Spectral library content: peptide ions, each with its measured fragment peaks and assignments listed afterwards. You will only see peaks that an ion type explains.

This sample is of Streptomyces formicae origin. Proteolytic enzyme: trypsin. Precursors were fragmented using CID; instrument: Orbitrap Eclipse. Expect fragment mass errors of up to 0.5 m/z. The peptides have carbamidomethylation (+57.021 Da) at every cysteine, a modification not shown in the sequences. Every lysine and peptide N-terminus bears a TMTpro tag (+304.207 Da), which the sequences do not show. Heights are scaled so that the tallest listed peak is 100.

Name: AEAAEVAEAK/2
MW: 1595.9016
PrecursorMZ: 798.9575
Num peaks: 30
348.26 6 a1
376.09 17 b1
451.28 36 y1
505.35 33 b2
522.40 67 y2
523.30 6 y2 13C
576.30 34 b3
619.30 5 a4
651.40 41 y3
722.44 100 y4
723.40 13 y4 13C
748.37 6 a5
776.34 47 b5
789.83 14 parent-H2O 2+
821.48 40 y5
847.49 6 a6
875.52 83 b6
876.35 10 b6 13C
946.49 54 b7
950.50 45 y6
951.68 3 y6 13C
1021.50 19 y7
1047.54 5 a8
1075.53 74 b8
1092.63 53 y8
1093.63 6 y8 13C
1146.50 51 b9
1147.45 3 b9 13C
1221.72 31 y9
1222.72 13 y9 13C
Confidence: 99%

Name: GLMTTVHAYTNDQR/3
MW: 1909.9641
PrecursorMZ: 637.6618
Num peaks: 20
303.16 48 y2
475.25 5 b2
502.71 22 y8 2+
522.81 34 b7 2+
558.28 32 b8 2+
603.06 14 y10 2+
707.46 3 b4
790.38 8 b5-H2O
791.32 2 b5-H2O 13C
796.34 40 y6
804.89 100 b12 2+
808.36 9 b5
809.49 4 b5 13C
867.35 33 y7
868.35 13 y7 13C
889.47 9 b6-H2O
907.52 30 b6
908.45 5 b6 13C
1004.45 18 y8
1005.35 5 y8 13C
Confidence: 99%

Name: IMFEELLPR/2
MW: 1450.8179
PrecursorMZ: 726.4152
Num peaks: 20
255.13 16 y2-NH3
272.18 14 y2
385.23 6 y3
390.33 21 a1
418.32 49 b1
498.35 68 y4
549.36 25 b2
627.40 66 y5
668.42 10 a3
696.51 12 b3
717.43 27 parent-H2O 2+
797.44 7 a4
825.53 63 b4
903.53 39 y7
936.63 8 b5-H2O
954.50 90 b5
1034.50 100 y8
1067.58 43 b6
1068.59 9 b6 13C
1180.69 74 b7
Confidence: 99%